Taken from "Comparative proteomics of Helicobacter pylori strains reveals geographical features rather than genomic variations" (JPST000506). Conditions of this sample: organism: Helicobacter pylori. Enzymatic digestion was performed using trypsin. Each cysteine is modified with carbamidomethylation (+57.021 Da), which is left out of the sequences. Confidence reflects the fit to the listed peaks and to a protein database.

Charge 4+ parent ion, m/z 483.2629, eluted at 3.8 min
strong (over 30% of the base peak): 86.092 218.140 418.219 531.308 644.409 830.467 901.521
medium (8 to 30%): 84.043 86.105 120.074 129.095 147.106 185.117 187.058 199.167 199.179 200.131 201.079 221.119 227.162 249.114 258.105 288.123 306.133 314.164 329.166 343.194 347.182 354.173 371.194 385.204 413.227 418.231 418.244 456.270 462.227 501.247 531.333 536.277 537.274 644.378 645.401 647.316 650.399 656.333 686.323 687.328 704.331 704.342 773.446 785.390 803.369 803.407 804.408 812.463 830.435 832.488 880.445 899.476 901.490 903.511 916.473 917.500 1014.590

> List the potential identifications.
* FTGVGGQGVLLAGEILAEAK - secure

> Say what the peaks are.
531.308 -> y5, 830.467 -> y8, 644.409 -> y6, 901.490 -> y9, 785.390 -> b9-H2O, 418.231 -> y4, 916.473 -> b10, 773.446 -> y7, 803.407 -> b9, 371.194 -> internal-LAGE, 899.476 -> b10-NH3, 1014.590 -> y10, 647.316 -> b7, 462.227 -> b5, 501.247 -> b6-H2O, 686.323 -> b8-H2O, 704.331 -> b8, 832.488 -> y18-H2O²⁺, 812.463 -> y8-H2O

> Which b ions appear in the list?
b5, b7, b8, b9 and b10.

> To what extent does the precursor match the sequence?
Calculated m/z: 483.2716; error: -17.9 ppm.

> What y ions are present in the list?
y4, y5, y6, y7, y8, y9 and y10.

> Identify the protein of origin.
2-oxoglutarate:acceptor oxidoreductase (oorC, A0AAC8N103, Helicobacter pylori), residues 7 to 26; number of other genes with the same peptide: 1.